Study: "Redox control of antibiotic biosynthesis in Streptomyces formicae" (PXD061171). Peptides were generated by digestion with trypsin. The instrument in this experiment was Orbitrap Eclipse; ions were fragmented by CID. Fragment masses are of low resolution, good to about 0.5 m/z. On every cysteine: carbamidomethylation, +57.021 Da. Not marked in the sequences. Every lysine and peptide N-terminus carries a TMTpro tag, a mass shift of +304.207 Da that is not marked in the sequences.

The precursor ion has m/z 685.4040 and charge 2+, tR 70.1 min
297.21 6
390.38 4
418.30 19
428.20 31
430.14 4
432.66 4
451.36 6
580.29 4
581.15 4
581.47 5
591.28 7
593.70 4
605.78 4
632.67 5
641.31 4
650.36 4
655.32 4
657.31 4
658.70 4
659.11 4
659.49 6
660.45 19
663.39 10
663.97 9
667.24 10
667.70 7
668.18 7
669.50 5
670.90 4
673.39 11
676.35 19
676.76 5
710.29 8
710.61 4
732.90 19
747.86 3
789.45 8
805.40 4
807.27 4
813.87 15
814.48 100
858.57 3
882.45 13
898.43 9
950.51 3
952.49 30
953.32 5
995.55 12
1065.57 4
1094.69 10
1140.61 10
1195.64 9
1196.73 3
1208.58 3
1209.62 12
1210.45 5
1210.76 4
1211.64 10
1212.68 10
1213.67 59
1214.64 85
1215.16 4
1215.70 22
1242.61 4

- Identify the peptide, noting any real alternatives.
  #1 LYETALVTR, very high

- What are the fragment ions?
  a1 (390.38), b1 (418.30), b2 (581.47), y6 (660.45), precursor-H2O++ (676.35), b3 (710.29), y7 (789.45), b5 (882.45), y8 (952.49), y8 M+1 (953.32), b6 (995.55), b7 (1094.69), b8 (1195.64), b8 M+1 (1196.73)

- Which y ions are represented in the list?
  y6, y7 and y8.

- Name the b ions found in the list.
  b1, b2, b3, b5, b6, b7 and b8.

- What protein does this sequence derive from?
  Polysaccharide lyase, family 8 (KY5_6364, A0A291QIH0), residues 104 to 112.